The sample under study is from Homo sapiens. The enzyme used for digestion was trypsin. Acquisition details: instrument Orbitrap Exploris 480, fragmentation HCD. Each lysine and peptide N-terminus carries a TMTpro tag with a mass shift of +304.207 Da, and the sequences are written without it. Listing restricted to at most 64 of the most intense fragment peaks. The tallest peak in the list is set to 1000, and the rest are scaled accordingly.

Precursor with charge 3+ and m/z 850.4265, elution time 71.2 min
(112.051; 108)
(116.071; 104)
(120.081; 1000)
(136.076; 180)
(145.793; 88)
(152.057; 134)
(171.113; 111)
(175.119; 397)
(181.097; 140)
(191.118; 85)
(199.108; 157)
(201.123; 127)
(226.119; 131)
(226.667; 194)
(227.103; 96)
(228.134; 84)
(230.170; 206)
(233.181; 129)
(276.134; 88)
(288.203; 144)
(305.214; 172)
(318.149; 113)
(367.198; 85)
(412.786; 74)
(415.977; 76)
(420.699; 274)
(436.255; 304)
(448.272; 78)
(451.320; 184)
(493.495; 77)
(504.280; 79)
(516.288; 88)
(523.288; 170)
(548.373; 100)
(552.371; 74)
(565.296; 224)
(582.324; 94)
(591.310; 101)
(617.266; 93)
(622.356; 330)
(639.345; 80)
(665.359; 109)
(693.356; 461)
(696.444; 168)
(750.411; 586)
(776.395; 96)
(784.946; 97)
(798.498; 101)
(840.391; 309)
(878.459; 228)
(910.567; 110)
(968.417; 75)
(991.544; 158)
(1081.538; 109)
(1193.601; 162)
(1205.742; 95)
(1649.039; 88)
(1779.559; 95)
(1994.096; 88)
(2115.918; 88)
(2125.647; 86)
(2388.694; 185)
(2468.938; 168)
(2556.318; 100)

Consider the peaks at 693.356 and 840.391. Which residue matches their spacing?
With a residue mass of 147.035, methionine (M) with oxidation matches the gap of 147.035.

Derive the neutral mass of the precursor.
From (m/z − 1.00728) × 3 we get 2548.258 Da.

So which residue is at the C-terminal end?
R (arginine).

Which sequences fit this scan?
MEQM[+15.9949]LGAFQSDLSSISSEIR, probability 99%

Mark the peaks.
120.081 is immonium F, 175.119 is y_1, 276.134 is GAF internal, 288.203 is y_2, 305.214 is whole tag, 318.149 is M[+15.9949]LG internal, 436.255 is b_1, 504.280 is y_4, 565.296 is b_2, 591.310 is y_5, 665.359 is a_3, 693.356 is b_3, 776.395 is b_4-CH4SO, 840.391 is b_4, 878.459 is y_8, 991.544 is y_9, 1081.538 is b_7, 1193.601 is y_11

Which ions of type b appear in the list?
b1, b2, b3, b4 and b7.

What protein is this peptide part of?
Vacuolar protein sorting-associated protein 52 homolog (VPS52, Q8N1B4), residues 126 to 145.

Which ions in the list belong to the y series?
y1, y2, y4, y5, y8, y9 and y11.